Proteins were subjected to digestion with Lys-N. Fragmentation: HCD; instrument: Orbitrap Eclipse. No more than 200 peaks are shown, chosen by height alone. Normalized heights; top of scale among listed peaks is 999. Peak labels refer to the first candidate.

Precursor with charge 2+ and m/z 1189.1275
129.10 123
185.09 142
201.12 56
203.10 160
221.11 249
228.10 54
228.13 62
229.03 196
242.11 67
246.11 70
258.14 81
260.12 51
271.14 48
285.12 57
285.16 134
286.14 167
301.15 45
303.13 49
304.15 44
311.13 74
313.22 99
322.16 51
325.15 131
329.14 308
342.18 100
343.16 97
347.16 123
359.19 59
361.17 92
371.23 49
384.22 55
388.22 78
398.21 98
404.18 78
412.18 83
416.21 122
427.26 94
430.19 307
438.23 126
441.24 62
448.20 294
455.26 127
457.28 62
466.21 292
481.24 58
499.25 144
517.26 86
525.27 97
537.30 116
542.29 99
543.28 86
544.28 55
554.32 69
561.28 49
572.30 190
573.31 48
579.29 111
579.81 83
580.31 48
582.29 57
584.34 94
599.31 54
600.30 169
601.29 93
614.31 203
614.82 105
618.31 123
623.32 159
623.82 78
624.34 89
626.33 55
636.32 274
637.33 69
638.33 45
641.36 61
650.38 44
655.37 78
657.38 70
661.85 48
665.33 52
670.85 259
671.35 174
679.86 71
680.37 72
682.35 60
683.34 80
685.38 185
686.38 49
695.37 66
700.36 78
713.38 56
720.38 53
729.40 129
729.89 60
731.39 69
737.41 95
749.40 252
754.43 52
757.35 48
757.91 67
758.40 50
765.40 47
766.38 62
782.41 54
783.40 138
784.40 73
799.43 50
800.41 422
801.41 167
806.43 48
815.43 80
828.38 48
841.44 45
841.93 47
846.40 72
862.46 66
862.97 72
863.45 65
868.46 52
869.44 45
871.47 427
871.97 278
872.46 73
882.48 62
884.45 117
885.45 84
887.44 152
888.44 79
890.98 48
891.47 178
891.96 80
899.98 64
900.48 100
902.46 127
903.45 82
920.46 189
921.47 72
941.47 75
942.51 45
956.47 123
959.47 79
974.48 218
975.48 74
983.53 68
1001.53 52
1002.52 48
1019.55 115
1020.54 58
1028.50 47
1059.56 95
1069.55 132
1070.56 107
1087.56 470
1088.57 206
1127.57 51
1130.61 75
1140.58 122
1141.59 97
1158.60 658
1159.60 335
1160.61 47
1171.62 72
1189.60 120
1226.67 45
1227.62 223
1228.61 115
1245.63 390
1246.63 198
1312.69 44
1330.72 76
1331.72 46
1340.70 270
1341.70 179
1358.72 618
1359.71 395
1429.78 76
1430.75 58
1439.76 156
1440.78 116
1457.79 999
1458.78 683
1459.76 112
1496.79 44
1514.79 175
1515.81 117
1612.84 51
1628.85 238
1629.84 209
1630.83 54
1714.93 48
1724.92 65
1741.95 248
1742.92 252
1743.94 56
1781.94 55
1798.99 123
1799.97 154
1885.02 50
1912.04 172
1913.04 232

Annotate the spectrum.
221.11 = y2, 322.16 = y3, 466.21 = y5, 579.29 = y6, 636.32 = y7, 749.40 = y8, 863.45 = y9, 920.46 = y10, 1019.55 = y11, 313.22 = b3, 457.28 = b5, 572.30 = b6, 685.38 = b7, 800.41 = b8, 887.44 = b9, 974.48 = b10, 1087.56 = b11, 1158.60 = b12, 579.81 = b12 2+, 1245.63 = b13, 623.32 = b13 2+, 1358.72 = b14, 679.86 = b14 2+, 1457.79 = b15, 729.40 = b15 2+, 1514.79 = b16, 757.91 = b16 2+, 1628.85 = b17, 1741.95 = b18, 871.47 = b18 2+, 899.98 = b19 2+, 1912.04 = b20, 203.10 = y2-H2O, 304.15 = y3-H2O, 361.17 = y4-H2O, 448.20 = y5-H2O, 561.28 = y6-H2O, 618.31 = y7-H2O, 731.39 = y8-H2O, 902.46 = y10-H2O, 903.45 = y10-NH3, 1001.53 = y11-H2O, 1002.52 = y11-NH3, 782.41 = b8-H2O, 869.44 = b9-H2O, 956.47 = b10-H2O, 1069.55 = b11-H2O, 1140.58 = b12-H2O, 1227.62 = b13-H2O, 1228.61 = b13-NH3, 614.31 = b13-H2O 2+, 1340.70 = b14-H2O, 670.85 = b14-H2O 2+, 1439.76 = b15-H2O, 720.38 = b15-H2O 2+, 1496.79 = b16-H2O, 806.43 = b17-NH3 2+, 1724.92 = b18-NH3, 862.46 = b18-H2O 2+, 1781.94 = b19-NH3, 890.98 = b19-H2O 2+, 891.47 = b19-NH3 2+, 1059.56 = a11, 1130.61 = a12, 1330.72 = a14, 201.12 = internal-SL, 228.10 = internal-SGT-H2O, 228.13 = internal-NL, 242.11 = internal-GTT-H2O, 246.11 = internal-SGT, 258.14 = internal-LGS, 260.12 = internal-GTT, 271.14 = internal-VGN, 285.16 = internal-GNL, 342.18 = internal-GNLG, 347.16 = internal-SGTT, 359.19 = internal-SSLA, 371.23 = internal-ASLV, 384.22 = internal-LVGN, 580.31 = b12 2+ 13C, 614.82 = b13-H2O 2+ 13C, 623.82 = b13 2+ 13C, 671.35 = b14-H2O 2+ 13C, 729.89 = b15 2+ 13C, 758.40 = b16 2+ 13C, 801.41 = b8 13C, 862.97 = b18-H2O 2+ 13C, 871.97 = b18 2+ 13C, 872.46 = b18 2+ 13C2, 888.44 = b9 13C, 891.96 = b19-NH3 2+ 13C, 900.48 = b19 2+ 13C, 921.47 = y10 13C, 975.48 = b10 13C, 1020.54 = y11 13C, 1070.56 = b11-H2O 13C, 1088.57 = b11 13C, 1141.59 = b12-H2O 13C, 1159.60 = b12 13C, 1160.61 = b12 13C2, 1246.63 = b13 13C, 1331.72 = a14 13C, 1341.70 = b14-H2O 13C, 1359.71 = b14 13C, 1440.78 = b15-H2O 13C, 1458.78 = b15 13C, 1913.04 = b20 13C

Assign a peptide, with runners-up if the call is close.
KALGSDLDSSLASLVGNLGISGTTT
Probability correct: 99%

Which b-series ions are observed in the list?
b3, b5, b6, b7, b8, b9, b10, b11, b12, b13, b14, b15, b16, b17, b18, b19 and b20.

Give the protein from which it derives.
Clathrin coat assembly protein AP180 (SNAP91, O60641), residues 751 to 775.